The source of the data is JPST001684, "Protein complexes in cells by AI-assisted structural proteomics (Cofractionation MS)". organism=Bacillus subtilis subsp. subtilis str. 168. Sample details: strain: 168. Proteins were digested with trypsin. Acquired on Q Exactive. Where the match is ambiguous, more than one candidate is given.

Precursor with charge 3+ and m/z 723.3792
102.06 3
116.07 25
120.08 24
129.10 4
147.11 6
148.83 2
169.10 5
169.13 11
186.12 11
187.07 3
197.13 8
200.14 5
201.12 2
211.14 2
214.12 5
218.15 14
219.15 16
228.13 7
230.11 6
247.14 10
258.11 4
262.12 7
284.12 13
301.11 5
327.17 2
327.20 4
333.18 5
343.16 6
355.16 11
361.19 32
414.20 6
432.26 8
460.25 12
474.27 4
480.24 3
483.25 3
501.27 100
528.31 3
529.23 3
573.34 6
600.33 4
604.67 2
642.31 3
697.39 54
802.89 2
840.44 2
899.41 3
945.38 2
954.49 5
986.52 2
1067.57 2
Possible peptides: {"VFNVLGENIDLNE[+14.0157]PVPADAK": 0.90}
Chemical formula: C97H154N24O32 | Calculated mass: 2167.1161 Da | Precursor error: -0.2 ppm | Intensity explained: 89% | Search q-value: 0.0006 | Observed mass: 2167.116 Da
Peak assignments: {"immonium E": 102.06, "immonium F": 120.08, "y1-H2O": 129.10, "y1": 147.11, "internal PA": 169.10, "internal PV-CO": 169.13, "internal NV-CO": 186.12, "internal GE": 187.07, "internal PV": 197.13, "y2-H2O": 200.14, "y2-NH3": 201.12, "internal NV": 214.12, "y2": 218.15, "a2": 219.15, "internal NI": 228.13, "internal NE[+14.0157]-CO": 230.11, "b2": 247.14, "internal NE[+14.0157]": 258.11, "internal FN": 262.12, "internal PAD": 284.12, "internal GEN": 301.11, "internal NVL": 327.20, "y3": 333.18, "internal NID": 343.16, "internal NE[+14.0157]P": 355.16, "b3": 361.19, "internal LGEN": 414.20, "a4": 432.26, "b4": 460.25, "internal PVPAD": 480.24, "y5-H2O": 483.25, "y5": 501.27, "b5": 573.34, "y6": 600.33, "y7": 697.39, "y8": 840.44, "y9": 954.49, "b9": 986.52, "y10": 1067.57}